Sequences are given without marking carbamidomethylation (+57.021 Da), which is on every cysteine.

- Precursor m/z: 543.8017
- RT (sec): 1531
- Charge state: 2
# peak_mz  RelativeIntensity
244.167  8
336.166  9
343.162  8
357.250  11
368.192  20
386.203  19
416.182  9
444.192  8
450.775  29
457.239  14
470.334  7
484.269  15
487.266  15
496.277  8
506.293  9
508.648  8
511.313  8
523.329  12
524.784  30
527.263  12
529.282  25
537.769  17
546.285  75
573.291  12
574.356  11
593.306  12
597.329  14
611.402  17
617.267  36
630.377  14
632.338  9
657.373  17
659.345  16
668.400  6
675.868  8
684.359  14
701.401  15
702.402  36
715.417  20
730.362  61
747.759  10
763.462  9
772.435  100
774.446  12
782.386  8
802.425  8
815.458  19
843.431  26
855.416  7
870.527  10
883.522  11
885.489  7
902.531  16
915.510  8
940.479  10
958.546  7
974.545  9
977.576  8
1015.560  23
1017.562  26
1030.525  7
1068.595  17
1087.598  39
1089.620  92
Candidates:
1. ADKAACLLPK: almost certain, 99%
Mods: only the fixed ones | Calculated monoisotopic mass: 1085.5903 Da | Error: -1.4 ppm | Explained intensity: 33% | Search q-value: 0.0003 | Species: Homo sapiens | Neutral mass: 1085.589 Da | Cleavage: one end was not made by the enzyme | Order taken from the database: none
Annotated peaks: 772.435 = y7+; 730.362 = b7+; 617.267 = b6+; 450.775 = y8++; 843.431 = b8+; 1015.560 = y9+; 368.192 = b4-H2O+; 386.203 = b4+; 701.401 = y6+; 457.239 = b5+; 883.522 = y8-NH3+; 357.250 = y3+; 940.479 = b9+; 244.167 = y2+; 470.334 = y4+

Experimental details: Sample species: Homo sapiens. Peptides were produced with trypsin as the protease. Acquisition instrument: maXis.